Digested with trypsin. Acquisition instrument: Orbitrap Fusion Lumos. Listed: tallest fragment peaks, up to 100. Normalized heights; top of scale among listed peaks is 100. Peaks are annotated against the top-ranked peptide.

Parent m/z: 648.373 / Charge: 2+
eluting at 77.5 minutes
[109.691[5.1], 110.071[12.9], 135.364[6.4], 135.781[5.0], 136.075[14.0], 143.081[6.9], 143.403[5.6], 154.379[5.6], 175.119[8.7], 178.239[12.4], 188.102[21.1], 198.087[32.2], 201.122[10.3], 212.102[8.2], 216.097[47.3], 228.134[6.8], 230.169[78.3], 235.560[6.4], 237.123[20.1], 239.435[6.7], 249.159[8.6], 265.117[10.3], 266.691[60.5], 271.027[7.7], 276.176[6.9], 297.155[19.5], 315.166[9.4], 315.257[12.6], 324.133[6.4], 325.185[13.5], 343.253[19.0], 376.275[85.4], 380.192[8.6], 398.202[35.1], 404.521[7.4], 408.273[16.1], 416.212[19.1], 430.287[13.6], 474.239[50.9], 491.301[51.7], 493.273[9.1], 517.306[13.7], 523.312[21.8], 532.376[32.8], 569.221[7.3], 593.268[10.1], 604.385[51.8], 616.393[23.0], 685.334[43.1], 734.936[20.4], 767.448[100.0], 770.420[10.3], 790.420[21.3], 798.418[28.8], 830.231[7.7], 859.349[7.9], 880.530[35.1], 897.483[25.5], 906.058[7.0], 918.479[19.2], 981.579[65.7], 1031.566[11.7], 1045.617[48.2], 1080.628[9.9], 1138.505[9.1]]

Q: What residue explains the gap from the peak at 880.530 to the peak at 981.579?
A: The spacing of 101.049 matches threonine (T), whose residue mass is 101.048.

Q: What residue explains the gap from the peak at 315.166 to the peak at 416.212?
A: Taking the difference yields 101.046, in agreement with threonine (T), residue mass 101.048.

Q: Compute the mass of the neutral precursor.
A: 1294.731 Da, which is the difference m/z − 1.00728 multiplied by 2.

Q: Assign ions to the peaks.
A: imm Y 136.08, a2 188.10, b2-H2O 198.09, int. TV 201.12, b2 216.10, cleaved tag 230.17, b3-H2O 297.16, b3 315.17, y1 376.28, b4-H2O 398.20, b4 416.21, y2 491.30, y3 604.39, y4 767.45, y5 880.53, y6 981.58

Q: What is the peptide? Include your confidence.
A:
1) NTVTIYLDK(+229.16): 99%

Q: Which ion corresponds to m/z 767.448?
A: mz=767.448; ion=y4; description=the last 4 residues (YLDK), charge 1+

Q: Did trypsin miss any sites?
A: None present.